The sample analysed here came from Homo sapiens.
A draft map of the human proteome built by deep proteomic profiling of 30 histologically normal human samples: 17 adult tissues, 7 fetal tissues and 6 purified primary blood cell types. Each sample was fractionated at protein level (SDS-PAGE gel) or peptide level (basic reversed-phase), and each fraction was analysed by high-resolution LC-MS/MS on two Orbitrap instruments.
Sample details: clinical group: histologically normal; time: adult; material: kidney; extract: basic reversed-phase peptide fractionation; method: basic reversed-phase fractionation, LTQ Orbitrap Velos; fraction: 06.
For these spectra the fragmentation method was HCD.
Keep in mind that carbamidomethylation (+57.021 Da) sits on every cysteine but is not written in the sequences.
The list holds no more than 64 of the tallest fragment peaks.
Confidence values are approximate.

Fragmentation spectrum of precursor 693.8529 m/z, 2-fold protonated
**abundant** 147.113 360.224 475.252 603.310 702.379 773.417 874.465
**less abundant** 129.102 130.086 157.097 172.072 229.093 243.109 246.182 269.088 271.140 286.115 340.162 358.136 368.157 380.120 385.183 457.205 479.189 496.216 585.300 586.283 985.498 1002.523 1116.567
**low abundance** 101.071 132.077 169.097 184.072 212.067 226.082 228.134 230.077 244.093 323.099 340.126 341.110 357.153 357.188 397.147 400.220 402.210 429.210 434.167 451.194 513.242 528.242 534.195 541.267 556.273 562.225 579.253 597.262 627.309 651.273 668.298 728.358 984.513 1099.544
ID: VGNNQTAVQDNVK
Certainty: 0.99
Molecular formula: C56H95N19O22; Mass error: +1.0 ppm; Explained intensity: 79%; Backbone bonds with an ion: 11 of 12; Protein's organism: Homo sapiens; Neutral mass: 1385.691 Da; Residues the ladder does not order: V1-G2
Identified fragments:
ion	m/z
Imm-Q	101.071
a2	129.102
y1-NH3	130.086
y1	147.113
b2	157.097
internal-GN	172.072
internal-VQ	228.134
internal-NN	229.093
internal-DN	230.077
internal-NQ	243.109
internal-QD	244.093
y2	246.182
b3	271.140
internal-GNN	286.115
internal-NNQ	357.153
a4	357.188
internal-QDN	358.136
y3	360.224
b4-NH3	368.157
b4	385.183
internal-QTAV	400.220
internal-VQDN	457.205
y4	475.252
b5-NH3	496.216
b5	513.242
y5-H2O	585.300
y5-NH3	586.283
b6-NH3	597.262
y5	603.310
b7-NH3	668.298
y6	702.379
y7	773.417
y8	874.465
y9-H2O	984.513
y9-NH3	985.498
y9	1002.523
y10-NH3	1099.544
y10	1116.567